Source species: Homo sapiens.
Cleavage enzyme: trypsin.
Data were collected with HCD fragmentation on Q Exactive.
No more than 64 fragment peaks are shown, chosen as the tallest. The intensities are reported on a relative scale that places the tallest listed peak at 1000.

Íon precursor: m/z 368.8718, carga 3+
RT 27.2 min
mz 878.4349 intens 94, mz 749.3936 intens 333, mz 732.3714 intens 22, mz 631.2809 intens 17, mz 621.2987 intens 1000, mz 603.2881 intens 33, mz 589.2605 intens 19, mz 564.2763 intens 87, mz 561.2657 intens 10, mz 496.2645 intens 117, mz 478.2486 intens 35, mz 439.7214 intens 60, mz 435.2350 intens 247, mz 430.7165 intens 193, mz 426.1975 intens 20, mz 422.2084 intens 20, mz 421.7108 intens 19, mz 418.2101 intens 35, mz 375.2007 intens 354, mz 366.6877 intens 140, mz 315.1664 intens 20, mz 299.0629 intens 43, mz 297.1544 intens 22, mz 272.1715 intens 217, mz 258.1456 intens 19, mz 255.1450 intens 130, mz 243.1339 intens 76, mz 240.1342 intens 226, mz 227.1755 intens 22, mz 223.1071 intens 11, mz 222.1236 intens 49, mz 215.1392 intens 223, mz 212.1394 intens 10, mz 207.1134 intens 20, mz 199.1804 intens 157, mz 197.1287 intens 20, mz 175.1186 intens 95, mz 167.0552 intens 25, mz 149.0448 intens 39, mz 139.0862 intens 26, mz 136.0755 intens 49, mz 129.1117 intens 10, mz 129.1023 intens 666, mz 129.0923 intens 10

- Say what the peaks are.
  175.12 = y1, 272.17 = y2, 435.24 = y3, 564.28 = y4, 621.30 = y5, 749.39 = y6, 375.20 = y6^2+, 878.43 = y7, 439.72 = y7^2+, 496.26 = y8^2+, 227.18 = b2, 255.15 = y2-NH3, 418.21 = y3-NH3, 603.29 = y5-H2O, 732.37 = y6-NH3, 366.69 = y6-NH3^2+, 430.72 = y7-H2O^2+, 199.18 = a2, 215.14 = int. LE-CO, 240.13 = int. EK-H2O, 243.13 = int. LE, 258.15 = int. EK, 297.15 = int. EKG-H2O, 315.17 = int. EKG, 129.11 = immonium R, 136.08 = immonium Y

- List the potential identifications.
  ILEKGEYPR [0.99]

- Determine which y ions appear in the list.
  y1, y2, y3, y4, y5, y6, y7 and y8.

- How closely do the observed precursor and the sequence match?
  The error is -3.6 ppm, given a calculated m/z of 368.8731.